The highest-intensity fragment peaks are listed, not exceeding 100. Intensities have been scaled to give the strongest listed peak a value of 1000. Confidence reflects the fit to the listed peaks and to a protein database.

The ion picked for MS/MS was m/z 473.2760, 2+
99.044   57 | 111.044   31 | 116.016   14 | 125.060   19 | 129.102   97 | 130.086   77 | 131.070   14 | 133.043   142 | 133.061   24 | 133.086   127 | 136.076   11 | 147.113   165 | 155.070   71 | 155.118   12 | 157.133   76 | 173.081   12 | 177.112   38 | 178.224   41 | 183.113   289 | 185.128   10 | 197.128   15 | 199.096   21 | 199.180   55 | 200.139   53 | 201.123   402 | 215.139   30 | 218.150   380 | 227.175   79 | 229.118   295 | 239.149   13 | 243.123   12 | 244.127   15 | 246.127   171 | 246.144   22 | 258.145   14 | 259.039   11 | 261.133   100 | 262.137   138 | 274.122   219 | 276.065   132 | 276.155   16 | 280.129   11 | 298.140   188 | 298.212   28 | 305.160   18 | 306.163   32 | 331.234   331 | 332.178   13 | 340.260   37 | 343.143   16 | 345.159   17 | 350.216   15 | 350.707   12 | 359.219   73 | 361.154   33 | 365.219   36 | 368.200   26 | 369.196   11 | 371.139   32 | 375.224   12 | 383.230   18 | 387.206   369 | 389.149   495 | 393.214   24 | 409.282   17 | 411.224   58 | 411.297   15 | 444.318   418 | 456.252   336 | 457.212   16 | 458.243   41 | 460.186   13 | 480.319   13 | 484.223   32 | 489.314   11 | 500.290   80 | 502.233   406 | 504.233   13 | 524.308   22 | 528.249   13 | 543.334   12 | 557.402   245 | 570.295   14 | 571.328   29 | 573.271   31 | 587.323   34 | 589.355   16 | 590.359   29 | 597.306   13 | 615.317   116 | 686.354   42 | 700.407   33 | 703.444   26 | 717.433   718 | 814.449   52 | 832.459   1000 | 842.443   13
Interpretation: LDC[Carbamidomethyl]ILIAK
Chance of being right: 0.99
PTMs: carbamidomethylation on C3 | Molecular formula: C42H76N10O12S | Precursor error: +1.0 ppm | Bond coverage: 7 of 7 | Neutral mass: 944.537 Da | Order not fixed by the main ion series: none
Matched peaks: 147.113 y1 | 218.150 y2 | 331.234 y3 | 444.318 y4 | 557.402 y5 | 717.433 y6 | 359.219 y6++ | 832.459 y7 | 229.118 b2 | 389.149 b3 | 502.233 b4 | 615.317 b5 | 129.102 y1-H2O | 130.086 y1-NH3 | 200.139 y2-H2O | 700.407 y6-NH3 | 350.707 y6-NH3++ | 814.449 y7-H2O | 371.139 b3-H2O | 484.223 b4-H2O | 597.306 b5-H2O | 201.123 a2 | 361.154 a3 | 587.323 a5 | 157.133 IA-CO internal | 185.128 IA internal | 199.180 IL-CO internal | 227.175 IL internal | 246.127 C[Carbamidomethyl]I-CO internal | 274.122 C[Carbamidomethyl]I internal | 276.065 DC[Carbamidomethyl] internal | 298.212 LIA internal | 340.260 ILI internal | 387.206 C[Carbamidomethyl]IL internal | 411.297 ILIA internal | 500.290 C[Carbamidomethyl]ILI internal | 133.043 imm(C(cam))

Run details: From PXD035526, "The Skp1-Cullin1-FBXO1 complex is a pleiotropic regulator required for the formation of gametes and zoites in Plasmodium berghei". In terms of species, the sample is from Plasmodium berghei anka. The sample: strain: ANKA; extract: anti-HA co-immunoprecipitation.